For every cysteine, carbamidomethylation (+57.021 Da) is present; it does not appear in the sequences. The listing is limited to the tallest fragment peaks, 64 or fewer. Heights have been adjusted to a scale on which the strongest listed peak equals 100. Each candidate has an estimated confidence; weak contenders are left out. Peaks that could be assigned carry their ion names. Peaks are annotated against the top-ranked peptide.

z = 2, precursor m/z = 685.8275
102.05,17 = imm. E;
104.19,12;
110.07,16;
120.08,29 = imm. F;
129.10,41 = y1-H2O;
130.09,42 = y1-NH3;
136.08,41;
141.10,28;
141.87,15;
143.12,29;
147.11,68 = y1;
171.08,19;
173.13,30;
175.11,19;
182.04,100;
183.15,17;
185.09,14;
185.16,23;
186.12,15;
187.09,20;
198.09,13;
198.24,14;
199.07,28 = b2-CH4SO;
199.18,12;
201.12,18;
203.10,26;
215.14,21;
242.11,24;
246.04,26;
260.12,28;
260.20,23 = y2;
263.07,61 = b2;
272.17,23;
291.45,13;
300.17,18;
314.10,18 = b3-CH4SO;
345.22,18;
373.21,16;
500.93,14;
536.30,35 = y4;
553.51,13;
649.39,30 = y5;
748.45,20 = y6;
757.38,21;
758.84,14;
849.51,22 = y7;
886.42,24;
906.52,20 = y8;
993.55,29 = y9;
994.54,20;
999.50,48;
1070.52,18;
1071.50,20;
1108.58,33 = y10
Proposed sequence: DM[+15.9949]DSGTVLFEIK, 99%
Modified residues: oxidation on M2; Molecular formula: C59H95N13O22S; Theoretical neutral mass: 1369.6435 Da; Precursor mass error: -2.2 ppm; Cleavages seen: 9 of 11; Protein match: Protein unc-119 homolog A (Unc119, Q9Z2R6); Protein's organism: Mus musculus; Measured neutral mass: 1369.640 Da; Order not fixed by the main ion series: D1-M2, F9-E10
Likely co-fragmented peptide: TTGIIETQFSFK, charge 2, m/z 686.36; its peaks: 203.10 (b2) | 260.12 (b3) | 373.21 (b4) | 757.38 (y6) | 886.42 (y7)

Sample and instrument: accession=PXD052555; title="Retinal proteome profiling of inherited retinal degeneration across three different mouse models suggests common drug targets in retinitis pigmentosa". Origin (species): Mus musculus. Experimental condition: material: retina; genotype: wild type; health: healthy; time: postnatal day 38; setting: dark rearing to postnatal day 28, then cyclic light rearing for 9 days; sex: male. The peptides result from digestion with trypsin. Which instrument and fragmentation? Q Exactive and HCD.